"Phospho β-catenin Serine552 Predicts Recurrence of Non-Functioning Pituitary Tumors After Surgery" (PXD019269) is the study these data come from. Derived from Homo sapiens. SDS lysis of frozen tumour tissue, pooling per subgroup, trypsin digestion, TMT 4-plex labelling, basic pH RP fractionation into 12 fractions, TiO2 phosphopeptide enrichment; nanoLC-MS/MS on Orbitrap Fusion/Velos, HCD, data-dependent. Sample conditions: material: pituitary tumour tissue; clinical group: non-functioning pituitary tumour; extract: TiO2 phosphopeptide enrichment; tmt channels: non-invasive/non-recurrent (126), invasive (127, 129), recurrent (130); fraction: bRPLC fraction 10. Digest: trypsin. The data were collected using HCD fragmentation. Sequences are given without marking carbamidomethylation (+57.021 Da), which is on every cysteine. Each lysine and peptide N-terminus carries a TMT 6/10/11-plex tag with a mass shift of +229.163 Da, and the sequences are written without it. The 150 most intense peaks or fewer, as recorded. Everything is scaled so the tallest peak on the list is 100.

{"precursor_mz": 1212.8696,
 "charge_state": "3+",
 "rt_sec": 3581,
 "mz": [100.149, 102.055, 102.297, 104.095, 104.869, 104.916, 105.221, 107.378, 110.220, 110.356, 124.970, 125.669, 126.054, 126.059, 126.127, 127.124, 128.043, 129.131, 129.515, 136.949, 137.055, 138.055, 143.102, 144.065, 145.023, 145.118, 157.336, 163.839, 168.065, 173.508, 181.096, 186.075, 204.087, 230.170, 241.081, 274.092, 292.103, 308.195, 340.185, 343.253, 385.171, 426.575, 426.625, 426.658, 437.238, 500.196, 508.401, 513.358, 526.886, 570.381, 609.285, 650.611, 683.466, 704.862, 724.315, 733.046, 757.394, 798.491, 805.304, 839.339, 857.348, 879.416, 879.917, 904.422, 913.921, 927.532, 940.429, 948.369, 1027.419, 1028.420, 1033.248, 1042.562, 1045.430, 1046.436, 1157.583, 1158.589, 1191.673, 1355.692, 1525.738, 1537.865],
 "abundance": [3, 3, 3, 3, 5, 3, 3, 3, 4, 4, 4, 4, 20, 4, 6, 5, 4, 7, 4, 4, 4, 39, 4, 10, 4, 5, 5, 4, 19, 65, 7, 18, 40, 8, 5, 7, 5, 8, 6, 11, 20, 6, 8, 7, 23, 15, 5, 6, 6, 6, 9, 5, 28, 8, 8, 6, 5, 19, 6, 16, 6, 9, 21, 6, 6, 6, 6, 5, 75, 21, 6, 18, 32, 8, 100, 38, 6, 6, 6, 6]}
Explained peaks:
102.055	Imm-E
126.127	reporter ion
127.124	reporter ion
129.131	reporter ion
230.170	intact tag
308.195	internal PPL
340.185	internal PLE
343.253	b1+
385.171	internal DPTA
437.238	internal PPLE
500.196	internal PTADD
513.358	b3+
570.381	b4+
609.285	internal PPLEGD
683.466	b5+
798.491	b6+
927.532	b7+
948.369	y9+
1027.419	y10-H2O+
1028.420	y10-H2O+ isotope
1042.562	b8+
1045.430	y10+
1046.436	y10+ isotope
1157.583	b9+
1158.589	b9+ isotope
1355.692	b11+
Ranked matches:
#1 LGLGIDEDDPTADDTSAAVTEEM[+15.9949]PPLEGDDDTS [probable, 90%]
Mods: oxidation on M23
Calculated mass: 3635.5883 Da
Precursor error: -0.4 ppm
Matched intensity: 51%
Backbone bonds with an ion: 11 of 32
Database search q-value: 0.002
Protein match: Heat shock protein HSP 90-alpha (HSP90AA1, P07900)
Position in protein: 694-726
Taxon: Homo sapiens
Measured neutral mass: 3635.587 Da